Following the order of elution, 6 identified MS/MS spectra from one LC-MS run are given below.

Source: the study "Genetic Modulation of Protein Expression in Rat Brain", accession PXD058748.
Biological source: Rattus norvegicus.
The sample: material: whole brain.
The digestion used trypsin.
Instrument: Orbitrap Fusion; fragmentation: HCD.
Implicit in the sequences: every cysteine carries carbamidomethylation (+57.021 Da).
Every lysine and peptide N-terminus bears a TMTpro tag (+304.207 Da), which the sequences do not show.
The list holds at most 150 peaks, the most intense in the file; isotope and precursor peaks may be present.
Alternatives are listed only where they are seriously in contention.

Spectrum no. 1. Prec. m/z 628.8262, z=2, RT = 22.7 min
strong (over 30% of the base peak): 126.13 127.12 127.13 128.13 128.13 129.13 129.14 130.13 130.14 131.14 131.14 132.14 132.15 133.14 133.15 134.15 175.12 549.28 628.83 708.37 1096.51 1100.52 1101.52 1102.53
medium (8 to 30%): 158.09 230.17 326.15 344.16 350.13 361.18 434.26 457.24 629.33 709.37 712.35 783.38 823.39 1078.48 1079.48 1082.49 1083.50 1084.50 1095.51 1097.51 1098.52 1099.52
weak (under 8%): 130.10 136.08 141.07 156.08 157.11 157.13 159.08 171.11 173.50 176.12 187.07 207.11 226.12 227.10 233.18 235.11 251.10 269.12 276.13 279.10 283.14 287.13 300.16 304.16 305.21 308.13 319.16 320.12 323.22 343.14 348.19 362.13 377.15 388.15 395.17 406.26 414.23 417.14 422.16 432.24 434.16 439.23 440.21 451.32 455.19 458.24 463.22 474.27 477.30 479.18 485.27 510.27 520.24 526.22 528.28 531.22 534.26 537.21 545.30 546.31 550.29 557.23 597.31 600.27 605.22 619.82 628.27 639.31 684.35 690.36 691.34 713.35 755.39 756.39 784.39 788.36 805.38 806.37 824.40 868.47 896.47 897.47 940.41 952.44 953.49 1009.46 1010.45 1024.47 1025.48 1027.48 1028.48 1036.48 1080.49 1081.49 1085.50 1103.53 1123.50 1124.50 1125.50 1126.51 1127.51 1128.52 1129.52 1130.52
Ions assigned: 708.37 [y(6)], 175.12 [y(1)], 628.83 [precursor(2+)], 128.13 [tag reporter], 130.14 [tag reporter], 129.13 [tag reporter], 131.14 [tag reporter], 133.14 [tag reporter], 132.15 [tag reporter], 130.13 [tag reporter], 127.13 [tag reporter], 134.15 [tag reporter], 129.14 [tag reporter], 132.14 [tag reporter], 127.12 [tag reporter], 126.13 [tag reporter], 131.14 [tag reporter], 128.13 [tag reporter], 133.15 [tag reporter], 549.28 [b(2)], 783.38 [b(4)], 712.35 [b(3)], 344.16 [y(3)-NH3], 709.37 [y(6) iso1], 823.39 [y(7)], 629.33 [precursor(2+) iso1], 158.09 [y(1)-NH3], 457.24 [y(4)-NH3], 350.13 [internal DYA], 361.18 [y(3)], 434.26 [b(1)], 474.27 [y(4)], 136.08 [Imm-Y], 187.07 [internal GE], 545.30 [y(5)], 784.39 [b(4) iso1], 896.47 [b(5)], 159.08 [internal GE-CO], 755.39 [a(4)], 305.21 [whole tag], 235.11 [internal YA], 304.16 [y(2)], 406.26 [a(1)], 684.35 [a(3)], 279.10 [internal DY], 528.28 [y(5)-NH3], 824.40 [y(7) iso1], 287.13 [y(2)-NH3], 713.35 [b(3) iso1], 251.10 [internal DY-CO], 550.29 [b(2) iso1], 619.82 [precursor-H2O(2+)], 691.34 [y(6)-NH3], 868.47 [a(5)], 953.49 [b(6)], 157.11 [y(1)-H2O], 300.16 [internal LGE], 458.24 [y(4)-NH3 iso1], 690.36 [y(6)-H2O], 171.11 [internal LG], 806.37 [y(7)-NH3], 897.47 [b(5) iso1], 176.12 [y(1) iso1], 546.31 [y(5) iso1], 207.11 [internal YA-CO], 348.19 [internal YAL], 463.22 [internal DYAL], 805.38 [y(7)-H2O], 756.39 [a(4) iso1]
ID: EDYALGER
Conf.: 99%
Chemical formula: C48[13C]7H86N12[15N]2O19; Calculated mass: 1255.6369 Da; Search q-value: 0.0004

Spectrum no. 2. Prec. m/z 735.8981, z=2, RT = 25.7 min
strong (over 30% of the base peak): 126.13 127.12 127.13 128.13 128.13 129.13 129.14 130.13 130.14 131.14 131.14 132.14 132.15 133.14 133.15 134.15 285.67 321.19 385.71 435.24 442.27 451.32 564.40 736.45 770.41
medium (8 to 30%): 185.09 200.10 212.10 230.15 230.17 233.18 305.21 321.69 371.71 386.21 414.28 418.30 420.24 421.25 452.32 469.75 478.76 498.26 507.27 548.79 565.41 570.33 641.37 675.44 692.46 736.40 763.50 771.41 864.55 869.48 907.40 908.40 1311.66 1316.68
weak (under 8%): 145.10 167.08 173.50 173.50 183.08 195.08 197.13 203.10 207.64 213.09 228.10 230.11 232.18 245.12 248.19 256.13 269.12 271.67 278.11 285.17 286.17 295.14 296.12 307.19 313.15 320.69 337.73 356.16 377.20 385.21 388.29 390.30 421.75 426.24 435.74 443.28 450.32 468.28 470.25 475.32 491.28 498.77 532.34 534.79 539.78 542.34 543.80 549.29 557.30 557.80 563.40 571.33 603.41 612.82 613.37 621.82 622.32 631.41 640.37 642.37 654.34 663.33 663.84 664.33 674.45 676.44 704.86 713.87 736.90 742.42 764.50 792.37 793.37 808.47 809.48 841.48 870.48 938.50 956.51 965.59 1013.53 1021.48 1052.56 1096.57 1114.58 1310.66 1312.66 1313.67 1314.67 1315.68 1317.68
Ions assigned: 451.32 [y(1)], 133.14 [tag reporter], 132.14 [tag reporter], 131.14 [tag reporter], 128.13 [tag reporter], 127.12 [tag reporter], 130.13 [tag reporter], 134.15 [tag reporter], 128.13 [tag reporter], 129.14 [tag reporter], 129.13 [tag reporter], 132.15 [tag reporter], 131.14 [tag reporter], 133.15 [tag reporter], 126.13 [tag reporter], 130.14 [tag reporter], 564.40 [y(2)], 127.13 [tag reporter], 305.21 [whole tag], 420.24 [b(1)], 452.32 [y(1) iso1], 565.41 [y(2) iso1], 907.40 [b(6)], 663.33 [b(4)], 808.47 [y(4)], 491.28 [b(2)], 792.37 [b(5)]
ID: DAGDEDLK
Conf.: 90%
Chemical formula: C50[13C]14H105N11[15N]4O23; Calculated mass: 1469.7859 Da; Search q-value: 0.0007
Apparently also in the isolation window: HQAEVSGTQTTAQLK, 3+, precursor 736.41. Ions: 570.33 [b(2)], 641.37 [b(3)], 692.46 [y(3)], 763.50 [y(4)], 770.41 [b(4)], 864.55 [y(5)], 869.48 [b(5)], 956.51 [b(6)], 965.59 [y(6)], 1013.53 [b(7)], 1114.58 [b(8)]

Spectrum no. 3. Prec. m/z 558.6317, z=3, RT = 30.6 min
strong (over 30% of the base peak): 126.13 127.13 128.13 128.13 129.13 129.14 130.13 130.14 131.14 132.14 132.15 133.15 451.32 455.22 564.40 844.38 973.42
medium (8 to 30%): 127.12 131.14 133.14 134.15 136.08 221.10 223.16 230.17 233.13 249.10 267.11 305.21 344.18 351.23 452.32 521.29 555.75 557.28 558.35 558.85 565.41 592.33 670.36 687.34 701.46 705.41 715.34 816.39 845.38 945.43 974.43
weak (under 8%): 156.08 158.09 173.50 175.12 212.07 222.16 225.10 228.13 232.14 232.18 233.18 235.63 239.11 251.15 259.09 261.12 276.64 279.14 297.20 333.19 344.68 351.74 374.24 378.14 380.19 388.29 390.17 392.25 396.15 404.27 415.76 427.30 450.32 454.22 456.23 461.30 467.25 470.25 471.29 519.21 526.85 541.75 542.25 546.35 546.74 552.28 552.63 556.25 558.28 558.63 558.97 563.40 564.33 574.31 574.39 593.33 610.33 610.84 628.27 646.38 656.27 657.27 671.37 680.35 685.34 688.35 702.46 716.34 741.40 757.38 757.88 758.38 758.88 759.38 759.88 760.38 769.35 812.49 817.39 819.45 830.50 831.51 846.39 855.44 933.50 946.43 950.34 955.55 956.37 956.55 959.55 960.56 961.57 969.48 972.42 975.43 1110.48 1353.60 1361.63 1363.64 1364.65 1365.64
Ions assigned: 132.15 [tag reporter], 133.15 [tag reporter], 129.13 [tag reporter], 128.13 [tag reporter], 132.14 [tag reporter], 127.13 [tag reporter], 126.13 [tag reporter], 128.13 [tag reporter], 131.14 [tag reporter], 130.14 [tag reporter], 129.14 [tag reporter], 130.13 [tag reporter], 127.12 [tag reporter], 131.14 [tag reporter], 133.14 [tag reporter], 134.15 [tag reporter], 592.33 [b(3)], 521.29 [b(2)], 305.21 [whole tag], 705.41 [b(4)], 670.36 [y(6)], 470.25 [y(4)], 819.45 [b(5)], 333.19 [y(3)], 558.97 [precursor(3+) iso1], 741.40 [y(7)], 392.25 [b(1)], 558.63 [precursor(3+)], 175.12 [y(1)], 593.33 [b(3) iso1], 855.44 [y(8)], 564.33 [a(3)], 969.48 [y(9)], 232.14 [y(2)], 671.37 [y(6) iso1], 574.31 [b(3)-H2O], 279.14 [y(5)(2+)], 158.09 [y(1)-NH3], 235.63 [y(4)(2+)], 552.63 [precursor-H2O(3+)], 933.50 [b(6)]
ID: SEALNNAISHTGR
Conf.: 90%
Chemical formula: C63[13C]7H117N21[15N]2O24; Calculated mass: 1672.8817 Da; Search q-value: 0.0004

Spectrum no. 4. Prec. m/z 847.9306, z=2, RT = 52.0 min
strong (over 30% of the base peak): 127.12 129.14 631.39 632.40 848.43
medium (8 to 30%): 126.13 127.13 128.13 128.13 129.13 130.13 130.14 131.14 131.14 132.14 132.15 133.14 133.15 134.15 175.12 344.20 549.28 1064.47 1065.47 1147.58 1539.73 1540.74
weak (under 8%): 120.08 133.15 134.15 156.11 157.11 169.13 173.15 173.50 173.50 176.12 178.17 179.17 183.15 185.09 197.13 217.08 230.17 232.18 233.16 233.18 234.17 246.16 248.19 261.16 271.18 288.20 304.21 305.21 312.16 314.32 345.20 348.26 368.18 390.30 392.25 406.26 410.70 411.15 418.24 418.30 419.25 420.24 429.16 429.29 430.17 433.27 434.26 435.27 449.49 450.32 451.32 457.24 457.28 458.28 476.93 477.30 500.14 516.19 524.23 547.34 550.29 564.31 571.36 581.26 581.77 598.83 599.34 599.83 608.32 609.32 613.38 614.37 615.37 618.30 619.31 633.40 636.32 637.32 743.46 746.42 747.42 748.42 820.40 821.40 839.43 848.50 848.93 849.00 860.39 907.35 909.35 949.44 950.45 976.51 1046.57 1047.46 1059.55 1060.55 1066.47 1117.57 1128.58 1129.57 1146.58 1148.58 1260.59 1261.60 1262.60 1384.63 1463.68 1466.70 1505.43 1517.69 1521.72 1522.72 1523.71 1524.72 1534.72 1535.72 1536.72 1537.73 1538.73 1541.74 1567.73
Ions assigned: 631.39 [y(5)], 632.40 [y(5) iso1], 129.14 [tag reporter], 127.12 [tag reporter], 130.14 [tag reporter], 133.15 [tag reporter], 126.13 [tag reporter], 128.13 [tag reporter], 130.13 [tag reporter], 132.15 [tag reporter], 134.15 [tag reporter], 127.13 [tag reporter], 128.13 [tag reporter], 131.14 [tag reporter], 133.14 [tag reporter], 175.12 [y(1)], 132.14 [tag reporter], 549.28 [b(2)], 129.13 [tag reporter], 131.14 [tag reporter], 1065.47 [b(7) iso1], 1064.47 [b(7)], 344.20 [internal PVF], 434.26 [b(1)], 636.32 [b(3)], 633.40 [y(5) iso2], 305.21 [whole tag], 197.13 [internal PV], 418.24 [y(3)-NH3], 1146.58 [y(10)], 233.16 [internal FL-CO], 550.29 [b(2) iso1], 429.16 [internal PSED], 614.37 [y(5)-NH3], 169.13 [internal PV-CO], 637.32 [b(3) iso1], 615.37 [y(5)-NH3 iso1], 288.20 [y(2)], 271.18 [y(2)-NH3], 457.28 [internal PVFL], 406.26 [a(1)], 435.27 [y(3)], 261.16 [internal FL], 950.45 [b(6) iso1], 949.44 [b(6)], 1261.60 [y(11)], 120.08 [Imm-F], 1059.55 [y(9)], 1066.47 [b(7) iso2], 345.20 [internal PVF iso1], 176.12 [y(1) iso1], 608.32 [a(3)], 430.17 [internal PSED iso1], 312.16 [internal DPV], 419.25 [y(3)-NH3 iso1], 157.11 [y(1)-H2O], 746.42 [y(6)], 185.09 [internal SP], 1260.59 [b(9)], 234.17 [internal FL-CO iso1], 618.30 [b(3)-H2O], 458.28 [internal PVFL iso1], 609.32 [a(3) iso1], 820.40 [b(5)], 133.15 [tag reporter], 134.15 [tag reporter], 1128.58 [y(10)-H2O], 217.08 [internal SE]
ID: EDSPSEDPVFLR
Conf.: 99%
Chemical formula: C68[13C]7H116N16[15N]2O26; Calculated mass: 1693.8484 Da; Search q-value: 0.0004

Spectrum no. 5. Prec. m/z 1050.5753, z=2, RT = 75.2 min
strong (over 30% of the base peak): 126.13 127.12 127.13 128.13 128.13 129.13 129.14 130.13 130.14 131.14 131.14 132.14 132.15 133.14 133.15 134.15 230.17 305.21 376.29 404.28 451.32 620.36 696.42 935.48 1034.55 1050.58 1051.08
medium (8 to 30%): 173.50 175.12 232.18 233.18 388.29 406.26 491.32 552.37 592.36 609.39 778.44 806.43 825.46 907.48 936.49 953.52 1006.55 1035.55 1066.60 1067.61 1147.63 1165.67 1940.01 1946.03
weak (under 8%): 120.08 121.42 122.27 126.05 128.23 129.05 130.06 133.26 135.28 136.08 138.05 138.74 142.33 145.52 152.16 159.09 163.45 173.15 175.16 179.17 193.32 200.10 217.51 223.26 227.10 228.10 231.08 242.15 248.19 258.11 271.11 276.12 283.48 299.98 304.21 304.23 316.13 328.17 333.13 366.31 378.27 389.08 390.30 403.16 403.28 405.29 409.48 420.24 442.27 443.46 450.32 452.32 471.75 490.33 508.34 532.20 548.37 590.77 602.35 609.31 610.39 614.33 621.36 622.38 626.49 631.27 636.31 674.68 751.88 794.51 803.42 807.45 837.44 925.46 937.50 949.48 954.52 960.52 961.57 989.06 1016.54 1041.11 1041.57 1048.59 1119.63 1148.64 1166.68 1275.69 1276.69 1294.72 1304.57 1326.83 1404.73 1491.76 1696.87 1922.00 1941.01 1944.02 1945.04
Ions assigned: 127.13 [tag reporter], 129.14 [tag reporter], 132.14 [tag reporter], 132.15 [tag reporter], 129.13 [tag reporter], 126.13 [tag reporter], 127.12 [tag reporter], 128.13 [tag reporter], 133.14 [tag reporter], 130.13 [tag reporter], 131.14 [tag reporter], 128.13 [tag reporter], 130.14 [tag reporter], 133.15 [tag reporter], 131.14 [tag reporter], 134.15 [tag reporter], 404.28 [b(1)], 935.48 [b(5)], 1034.55 [b(6)], 451.32 [y(1)], 1050.58 [precursor(2+)], 696.42 [y(4)], 620.36 [b(3)], 305.21 [whole tag], 376.29 [a(1)], 1051.08 [precursor(2+) iso1], 806.43 [b(4)], 953.52 [y(6)], 609.39 [y(3)], 936.49 [b(5) iso1], 1147.63 [b(7)], 1066.60 [y(7)], 552.37 [y(2)], 491.32 [b(2)], 1035.55 [b(6) iso1], 825.46 [y(5)], 1165.67 [y(8)], 592.36 [a(3)], 778.44 [a(4)], 1067.61 [y(7) iso1], 907.48 [a(5)], 1006.55 [a(6)], 954.52 [y(6) iso1], 532.20 [internal SEWE], 807.45 [y(5)-H2O], 452.32 [y(1) iso1], 621.36 [b(3) iso1], 1404.73 [b(9)], 1276.69 [b(8) iso1], 1275.69 [b(8)], 1041.57 [precursor-H2O(2+)], 1696.87 [y(12)], 316.13 [internal EW], 1294.72 [y(9)], 602.35 [b(3)-H2O], 1148.64 [b(7) iso1], 1048.59 [y(7)-H2O], 1491.76 [b(10)], 1119.63 [a(7)], 405.29 [b(1) iso1], 937.50 [b(5) iso2], 610.39 [y(3) iso1], 1016.54 [b(6)-H2O], 1166.68 [y(8) iso1], 242.15 [internal IQ], 258.11 [internal QE], 403.16 [internal SEW], 159.09 [Imm-W]
ID: VSEWEVIQESGTK
Conf.: 99%
Chemical formula: C81[13C]14H152N18[15N]4O30; Calculated mass: 2099.1396 Da; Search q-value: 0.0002

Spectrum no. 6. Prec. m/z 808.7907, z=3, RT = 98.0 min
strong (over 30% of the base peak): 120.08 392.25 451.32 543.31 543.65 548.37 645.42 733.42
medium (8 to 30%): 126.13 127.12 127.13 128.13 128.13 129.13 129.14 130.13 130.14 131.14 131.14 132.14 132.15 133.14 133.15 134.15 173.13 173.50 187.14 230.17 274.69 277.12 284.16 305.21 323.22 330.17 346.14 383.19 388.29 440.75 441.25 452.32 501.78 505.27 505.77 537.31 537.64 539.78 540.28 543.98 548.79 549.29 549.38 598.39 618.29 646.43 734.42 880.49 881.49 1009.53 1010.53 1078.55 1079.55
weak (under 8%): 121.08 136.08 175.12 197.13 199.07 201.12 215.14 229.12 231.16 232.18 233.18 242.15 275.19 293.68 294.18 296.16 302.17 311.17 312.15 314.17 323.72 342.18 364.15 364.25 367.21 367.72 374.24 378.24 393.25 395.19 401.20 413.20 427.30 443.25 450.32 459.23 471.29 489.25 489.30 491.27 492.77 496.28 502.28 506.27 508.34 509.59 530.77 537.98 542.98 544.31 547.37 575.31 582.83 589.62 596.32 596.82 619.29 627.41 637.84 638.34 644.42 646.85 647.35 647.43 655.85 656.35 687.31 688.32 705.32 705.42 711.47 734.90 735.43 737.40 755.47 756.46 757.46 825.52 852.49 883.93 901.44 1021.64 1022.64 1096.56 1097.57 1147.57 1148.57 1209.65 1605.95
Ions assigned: 645.42 [y(3)], 451.32 [y(1)], 733.42 [b(4)], 548.37 [y(2)], 392.25 [b(1)], 120.08 [Imm-F], 127.12 [tag reporter], 127.13 [tag reporter], 323.22 [y(3)(2+)], 128.13 [tag reporter], 646.43 [y(3) iso1], 133.14 [tag reporter], 126.13 [tag reporter], 131.14 [tag reporter], 132.15 [tag reporter], 129.13 [tag reporter], 130.14 [tag reporter], 128.13 [tag reporter], 132.14 [tag reporter], 133.15 [tag reporter], 130.13 [tag reporter], 129.14 [tag reporter], 734.42 [b(4) iso1], 274.69 [y(2)(2+)], 131.14 [tag reporter], 134.15 [tag reporter], 880.49 [b(5)], 1009.53 [b(6)], 346.14 [internal FES-H2O], 305.21 [whole tag], 277.12 [internal FE], 549.38 [y(2) iso1], 330.17 [internal ESL], 284.16 [internal SLT-H2O], 1078.55 [b(7)-H2O], 1079.55 [b(7)-H2O iso1], 618.29 [internal PPFFE], 452.32 [y(1) iso1], 1010.53 [b(6) iso1], 881.49 [b(5) iso1], 187.14 [internal LT-CO], 173.13 [internal SL-CO], 215.14 [internal LT], 756.46 [y(4)-NH3], 323.72 [y(3)(2+) iso1], 201.12 [internal SL], 1096.56 [b(7)], 1097.57 [b(7) iso1], 393.25 [b(1) iso1], 705.42 [a(4)], 275.19 [y(2)(2+) iso1], 197.13 [internal LT-H2O], 364.15 [internal FES], 755.47 [y(4)-H2O], 647.43 [y(3) iso2], 489.30 [b(2)], 229.12 [internal LD], 852.49 [a(5)], 619.29 [internal PPFFE iso1], 342.18 [internal PPF], 302.17 [internal SLT], 121.08 [Imm-F iso1], 627.41 [y(3)-H2O], 757.46 [y(4)-NH3 iso1], 242.15 [internal LQ], 364.25 [a(1)], 705.32 [internal PPFFES], 489.25 [internal PPFF], 735.43 [b(4) iso2], 312.15 [internal ESL-H2O], 1209.65 [b(8)], 443.25 [internal LTLD], 471.29 [b(2)-H2O]
ID: SPPFFESLTLDLQPPK
Conf.: 99%
Chemical formula: C102[13C]14H180N20[15N]4O31; Calculated mass: 2423.3597 Da; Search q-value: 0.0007